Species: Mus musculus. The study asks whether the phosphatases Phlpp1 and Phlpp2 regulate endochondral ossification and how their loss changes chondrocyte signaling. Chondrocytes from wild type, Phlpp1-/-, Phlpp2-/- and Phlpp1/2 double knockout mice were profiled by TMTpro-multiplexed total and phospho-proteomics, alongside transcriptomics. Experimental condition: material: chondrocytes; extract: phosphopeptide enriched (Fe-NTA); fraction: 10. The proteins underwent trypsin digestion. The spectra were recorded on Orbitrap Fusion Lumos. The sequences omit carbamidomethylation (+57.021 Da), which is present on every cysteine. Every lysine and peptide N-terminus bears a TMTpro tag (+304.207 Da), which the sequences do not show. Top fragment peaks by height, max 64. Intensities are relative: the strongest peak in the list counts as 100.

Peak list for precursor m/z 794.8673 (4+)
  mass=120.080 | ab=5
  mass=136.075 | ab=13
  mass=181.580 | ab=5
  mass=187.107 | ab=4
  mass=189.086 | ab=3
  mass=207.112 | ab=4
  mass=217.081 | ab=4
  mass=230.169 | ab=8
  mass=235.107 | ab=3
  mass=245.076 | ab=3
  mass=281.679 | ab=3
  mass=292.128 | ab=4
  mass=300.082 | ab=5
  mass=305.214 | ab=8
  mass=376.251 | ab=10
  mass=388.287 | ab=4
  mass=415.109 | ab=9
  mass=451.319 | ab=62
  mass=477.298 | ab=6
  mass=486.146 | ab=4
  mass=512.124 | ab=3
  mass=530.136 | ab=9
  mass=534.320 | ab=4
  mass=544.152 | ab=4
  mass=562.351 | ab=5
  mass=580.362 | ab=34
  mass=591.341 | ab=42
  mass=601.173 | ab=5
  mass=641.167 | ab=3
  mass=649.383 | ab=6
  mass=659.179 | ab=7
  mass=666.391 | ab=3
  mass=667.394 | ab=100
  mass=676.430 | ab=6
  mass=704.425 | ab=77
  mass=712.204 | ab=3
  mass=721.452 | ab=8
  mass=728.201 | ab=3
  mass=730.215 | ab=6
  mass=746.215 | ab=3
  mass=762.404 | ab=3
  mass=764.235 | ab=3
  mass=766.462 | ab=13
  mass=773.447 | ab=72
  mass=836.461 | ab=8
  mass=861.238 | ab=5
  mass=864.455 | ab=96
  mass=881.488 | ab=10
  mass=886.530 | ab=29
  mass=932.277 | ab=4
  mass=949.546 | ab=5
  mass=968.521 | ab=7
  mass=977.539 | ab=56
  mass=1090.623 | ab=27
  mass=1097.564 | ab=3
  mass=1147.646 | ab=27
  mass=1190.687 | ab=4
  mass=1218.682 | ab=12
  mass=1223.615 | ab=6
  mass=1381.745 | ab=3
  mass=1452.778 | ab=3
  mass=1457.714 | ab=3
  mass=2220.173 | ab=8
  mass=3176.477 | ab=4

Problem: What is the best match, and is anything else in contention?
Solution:
- ATGGLCLLGAYADS[+79.9663]DDDESDVSEK, probability 99%

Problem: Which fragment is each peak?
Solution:
imm(Y): 136.075
int(VS): 187.107
int(ES-CO): 189.086
int(AY-CO): 207.112
int(ES): 217.081
int(AY): 235.107
int(DE): 245.076
y2-H2O²⁺: 281.679
int(GAY): 292.128
tag ion: 305.214
b1: 376.251
y1: 451.319
b2: 477.298
b3: 534.320
y2-H2O: 562.351
y2: 580.362
b4: 591.341
y3-H2O: 649.383
y3: 667.394
a5: 676.430
b5: 704.425
y4: 766.462
a6: 836.461
b6: 864.455
y5: 881.488
a7: 949.546
y6: 968.521
b7: 977.539
b8: 1090.623
y7: 1097.564
b9: 1147.646
a10: 1190.687
b10: 1218.682
b11: 1381.745
b12: 1452.778

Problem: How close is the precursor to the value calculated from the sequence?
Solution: The calculated value is m/z 794.8673, and the resulting error is 0.0 ppm.

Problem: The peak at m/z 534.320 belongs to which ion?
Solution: m/z 534.320 is b3: the first 3 residues (ATG), charge 1+.

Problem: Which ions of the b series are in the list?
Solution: b1, b2, b3, b4, b5, b6, b7, b8, b9, b10, b11 and b12.

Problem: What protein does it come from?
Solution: Formin-binding protein 4 (Fnbp4, Q6ZQ03), residues 107 to 130.